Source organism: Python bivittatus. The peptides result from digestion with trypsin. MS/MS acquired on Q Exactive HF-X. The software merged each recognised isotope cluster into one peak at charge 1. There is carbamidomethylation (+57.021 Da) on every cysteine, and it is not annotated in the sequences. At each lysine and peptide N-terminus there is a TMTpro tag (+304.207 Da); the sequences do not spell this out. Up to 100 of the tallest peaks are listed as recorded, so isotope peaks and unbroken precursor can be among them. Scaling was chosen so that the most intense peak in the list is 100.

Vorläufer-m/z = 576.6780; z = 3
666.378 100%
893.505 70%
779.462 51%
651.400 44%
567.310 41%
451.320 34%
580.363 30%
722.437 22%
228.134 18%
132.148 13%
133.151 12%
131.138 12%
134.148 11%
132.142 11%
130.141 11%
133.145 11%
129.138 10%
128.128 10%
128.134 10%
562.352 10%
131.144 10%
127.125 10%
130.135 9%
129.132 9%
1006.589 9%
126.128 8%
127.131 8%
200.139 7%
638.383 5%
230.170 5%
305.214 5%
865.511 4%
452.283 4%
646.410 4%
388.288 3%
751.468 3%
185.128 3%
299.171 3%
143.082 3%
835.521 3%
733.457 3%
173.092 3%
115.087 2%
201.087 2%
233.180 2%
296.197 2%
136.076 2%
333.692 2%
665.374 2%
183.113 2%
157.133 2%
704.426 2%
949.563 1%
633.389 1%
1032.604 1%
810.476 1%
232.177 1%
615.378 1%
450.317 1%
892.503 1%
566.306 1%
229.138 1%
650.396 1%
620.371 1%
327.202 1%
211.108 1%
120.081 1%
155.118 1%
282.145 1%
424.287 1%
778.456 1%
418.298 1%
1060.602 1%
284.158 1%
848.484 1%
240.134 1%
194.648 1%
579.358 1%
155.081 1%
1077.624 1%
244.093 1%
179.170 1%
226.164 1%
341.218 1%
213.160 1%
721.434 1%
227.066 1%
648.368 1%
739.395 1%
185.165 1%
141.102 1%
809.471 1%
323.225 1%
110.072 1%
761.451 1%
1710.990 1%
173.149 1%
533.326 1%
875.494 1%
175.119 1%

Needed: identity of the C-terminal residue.
K, that is, lysine.

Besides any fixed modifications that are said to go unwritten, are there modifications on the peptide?
The answer is no.

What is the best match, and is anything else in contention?
#1 FDVINLAAEK (confident, 99%)

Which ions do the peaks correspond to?
y1 at 451.320 | y1²⁺ at 226.164 | y2 at 580.363 | y3 at 651.400 | y4 at 722.437 | y5 at 835.521 | y6 at 949.563 | b1 at 452.283 | b2 at 567.310 | b3 at 666.378 | b4 at 779.462 | b5 at 893.505 | b6 at 1006.589 | b7 at 1077.624 | y2-H2O at 562.352 | y3-H2O at 633.389 | y4-H2O at 704.426 | b3-H2O at 648.368 | b4-H2O at 761.451 | b5-H2O at 875.494 | b7-NH3 at 1060.602 | a1 at 424.287 | a3 at 638.383 | a4 at 751.468 | a5 at 865.511 | AA-CO internal at 115.087 | AA internal at 143.082 | LA-CO internal at 157.133 | AE-CO internal at 173.092 | LA internal at 185.128 | VI-CO internal at 185.165 | IN-CO internal at 200.139 | AE internal at 201.087 | VI internal at 213.160 | IN internal at 228.134 | NLA internal at 299.171 | VIN internal at 327.202 | INL internal at 341.218 | imm. F at 120.081 | intact tag at 305.214 | reporter at 126.128 | reporter at 127.125 | reporter at 127.131 | reporter at 128.128 | reporter at 128.134 | reporter at 129.132 | reporter at 129.138 | reporter at 130.135 | reporter at 130.141 | reporter at 131.138 | reporter at 131.144 | reporter at 132.142 | reporter at 132.148 | reporter at 133.145 | reporter at 133.151 | reporter at 134.148 | IN internal+i at 229.138

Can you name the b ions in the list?
b1, b2, b3, b4, b5, b6 and b7.

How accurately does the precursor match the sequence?
theoretical_mz=576.6778; error=+0.4 ppm.